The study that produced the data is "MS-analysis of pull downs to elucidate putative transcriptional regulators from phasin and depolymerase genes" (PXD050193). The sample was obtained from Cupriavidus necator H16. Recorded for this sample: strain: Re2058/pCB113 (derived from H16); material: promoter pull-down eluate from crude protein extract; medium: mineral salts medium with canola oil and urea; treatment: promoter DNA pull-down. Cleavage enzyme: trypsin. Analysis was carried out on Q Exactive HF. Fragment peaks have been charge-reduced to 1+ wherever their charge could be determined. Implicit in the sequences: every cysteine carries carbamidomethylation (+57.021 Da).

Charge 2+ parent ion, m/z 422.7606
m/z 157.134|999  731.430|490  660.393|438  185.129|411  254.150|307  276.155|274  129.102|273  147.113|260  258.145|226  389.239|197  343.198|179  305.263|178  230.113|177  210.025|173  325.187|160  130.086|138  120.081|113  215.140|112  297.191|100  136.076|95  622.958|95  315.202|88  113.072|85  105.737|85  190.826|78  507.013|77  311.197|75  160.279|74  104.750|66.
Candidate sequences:
#1 IAGTLIEK, 99%
Molecular formula: C38H69N9O12
Intensity explained: 73%
Cleavages seen: 6 of 7
Source protein: Holliday junction branch migration complex subunit RuvA (ruvA, Q0KEC3)
Residues: 5-12
Organism: Cupriavidus necator
Fragment assignments:
129.102,y1-H2O
130.086,y1-NH3
147.113,y1
157.134,a2
185.129,b2
215.140,internal TL
230.113,internal AGT
258.145,y2-H2O
276.155,y2
315.202,a4
325.187,b4-H2O
343.198,b4
389.239,y3
660.393,y6
731.430,y7